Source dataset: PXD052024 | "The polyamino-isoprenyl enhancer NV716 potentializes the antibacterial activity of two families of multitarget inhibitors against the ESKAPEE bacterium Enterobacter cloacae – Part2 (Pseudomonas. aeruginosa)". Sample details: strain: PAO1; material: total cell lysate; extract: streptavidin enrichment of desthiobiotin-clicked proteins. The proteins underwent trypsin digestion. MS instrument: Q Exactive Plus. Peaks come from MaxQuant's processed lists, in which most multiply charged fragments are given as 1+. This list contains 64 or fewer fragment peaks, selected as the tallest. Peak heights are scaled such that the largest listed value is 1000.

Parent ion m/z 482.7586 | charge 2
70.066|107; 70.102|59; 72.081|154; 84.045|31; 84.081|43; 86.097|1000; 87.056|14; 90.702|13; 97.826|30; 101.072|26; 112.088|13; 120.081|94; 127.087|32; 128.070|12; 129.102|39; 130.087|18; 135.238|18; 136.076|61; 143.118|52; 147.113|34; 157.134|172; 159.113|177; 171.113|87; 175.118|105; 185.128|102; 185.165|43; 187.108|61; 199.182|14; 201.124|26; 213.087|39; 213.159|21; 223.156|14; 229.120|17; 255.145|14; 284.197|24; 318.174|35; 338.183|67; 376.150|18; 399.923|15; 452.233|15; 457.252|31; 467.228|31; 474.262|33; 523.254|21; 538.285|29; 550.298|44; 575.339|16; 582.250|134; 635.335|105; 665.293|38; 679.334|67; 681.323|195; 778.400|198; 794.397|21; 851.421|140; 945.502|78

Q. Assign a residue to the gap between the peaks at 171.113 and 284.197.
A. The spacing of 113.084 matches leucine or isoleucine (L/I), whose residue mass is 113.084.

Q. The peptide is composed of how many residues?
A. Peptide length = 8 residues.

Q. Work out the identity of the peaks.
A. V immonium 72.081, E-H2O immonium 84.045, L/I immonium 86.097, R-NH3 immonium 112.088, Y immonium 136.076, a2 143.118, b2 171.113, y1 175.118, int(LV-CO) 185.165, int(LV) 213.159, b3 284.197, y2 338.183, y3 467.228, y4 582.250, y5 681.323, y6 794.397, y7 851.421

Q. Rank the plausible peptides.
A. LGLVDEYR
ID confidence: almost certain, 99%

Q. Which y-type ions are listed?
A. y1, y2, y3, y4, y5, y6 and y7.

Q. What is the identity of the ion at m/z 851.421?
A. The ion y7 accounts for m/z 851.421: the last 7 residues (GLVDEYR), charge 1+.

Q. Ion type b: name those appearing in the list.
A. b2 and b3.